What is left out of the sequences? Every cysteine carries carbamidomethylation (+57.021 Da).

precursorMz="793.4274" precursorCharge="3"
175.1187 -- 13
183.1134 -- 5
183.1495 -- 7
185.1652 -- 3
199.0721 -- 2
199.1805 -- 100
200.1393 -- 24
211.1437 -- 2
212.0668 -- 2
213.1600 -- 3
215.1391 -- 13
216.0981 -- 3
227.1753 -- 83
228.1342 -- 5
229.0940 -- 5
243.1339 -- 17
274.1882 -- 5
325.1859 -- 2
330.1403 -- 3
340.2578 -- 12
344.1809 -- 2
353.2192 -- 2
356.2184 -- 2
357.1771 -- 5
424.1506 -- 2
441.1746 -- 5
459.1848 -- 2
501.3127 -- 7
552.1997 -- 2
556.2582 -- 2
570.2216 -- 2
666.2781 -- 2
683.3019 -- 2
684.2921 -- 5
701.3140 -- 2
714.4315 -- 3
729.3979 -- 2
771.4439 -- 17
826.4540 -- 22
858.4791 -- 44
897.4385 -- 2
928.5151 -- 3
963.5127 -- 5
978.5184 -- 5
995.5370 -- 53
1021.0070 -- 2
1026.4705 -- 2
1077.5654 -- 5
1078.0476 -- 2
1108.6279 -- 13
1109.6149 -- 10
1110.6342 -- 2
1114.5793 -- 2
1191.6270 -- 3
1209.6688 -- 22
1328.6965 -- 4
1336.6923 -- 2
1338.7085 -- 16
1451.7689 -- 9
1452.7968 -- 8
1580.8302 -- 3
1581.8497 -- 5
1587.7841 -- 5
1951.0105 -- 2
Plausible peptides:
1) ILLENNTELETIHSGNVNLVR (secure)
Chemical formula: C102H172N30O35 | Theoretical neutral mass: 2377.2601 Da | Error: +0.1 ppm | Backbone bonds with an ion: 13 of 20 | Source protein: tRNA hydroxylation protein P (trhP, P56113) | Species: Helicobacter pylori | Precursor neutral mass: 2377.260 Da | Order not shown by the fragments: E4-T7, E8-L9, N16-V17, N18-L19
Matched peaks: {"y1": 175.1187, "y2": 274.1882, "y4": 501.3127, "y6": 714.4315, "y7": 771.4439, "y8": 858.4791, "y9": 995.5370, "y10": 1108.6279, "y11": 1209.6688, "y12": 1338.7085, "y14": 1580.8302, "b2": 227.1753, "b3": 340.2578, "y9-NH3": 978.5184, "a2": 199.1805, "LV-CO internal": 185.1652, "LV internal": 213.1600, "TI internal": 215.1391, "NT internal": 216.0981, "NN internal": 229.0940, "LE internal": 243.1339, "NNT internal": 330.1403, "TEL internal": 344.1809, "LLE internal": 356.2184, "LEN internal": 357.1771, "ENNT internal": 459.1848}
Probable second peptide in the scan: NIPIGTVVHNIEMHPGAGGQLAR [z=3] - b2 228.1342, b3 325.1859, y8 729.3979, y9 826.4540, y10 963.5127, y15 1587.7841

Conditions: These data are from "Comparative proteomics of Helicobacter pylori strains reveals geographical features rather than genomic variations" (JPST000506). Sample conditions: organism: Helicobacter pylori. The protease here was trypsin.